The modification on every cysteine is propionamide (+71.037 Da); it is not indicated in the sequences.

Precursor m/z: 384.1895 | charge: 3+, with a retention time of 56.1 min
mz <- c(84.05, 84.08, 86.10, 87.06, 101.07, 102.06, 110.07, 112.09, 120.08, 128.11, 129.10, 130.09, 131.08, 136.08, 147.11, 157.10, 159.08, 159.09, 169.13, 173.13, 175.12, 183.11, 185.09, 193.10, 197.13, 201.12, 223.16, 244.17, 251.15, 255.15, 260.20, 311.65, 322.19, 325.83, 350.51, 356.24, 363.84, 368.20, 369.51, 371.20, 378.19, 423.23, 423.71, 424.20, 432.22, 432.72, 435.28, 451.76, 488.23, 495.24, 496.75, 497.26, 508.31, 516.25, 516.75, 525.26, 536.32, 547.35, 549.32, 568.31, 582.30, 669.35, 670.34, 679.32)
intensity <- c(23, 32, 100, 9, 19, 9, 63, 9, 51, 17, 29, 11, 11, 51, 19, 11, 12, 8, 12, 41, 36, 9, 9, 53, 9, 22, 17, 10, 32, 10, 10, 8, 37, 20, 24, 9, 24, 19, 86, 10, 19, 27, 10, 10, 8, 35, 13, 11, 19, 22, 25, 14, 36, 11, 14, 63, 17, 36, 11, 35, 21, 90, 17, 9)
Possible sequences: none found

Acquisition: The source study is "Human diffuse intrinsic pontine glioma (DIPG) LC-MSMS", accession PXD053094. This one is from Homo sapiens. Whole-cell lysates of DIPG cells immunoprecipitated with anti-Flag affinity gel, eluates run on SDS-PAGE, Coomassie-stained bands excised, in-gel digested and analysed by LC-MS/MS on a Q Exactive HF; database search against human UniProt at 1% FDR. Recorded for this sample: material: anti-Flag immunoprecipitate from whole-cell lysate; extract: Flag affinity pull-down, SDS-PAGE gel bands. The protease here was trypsin. Fragmentation: HCD; instrument: Q Exactive HF.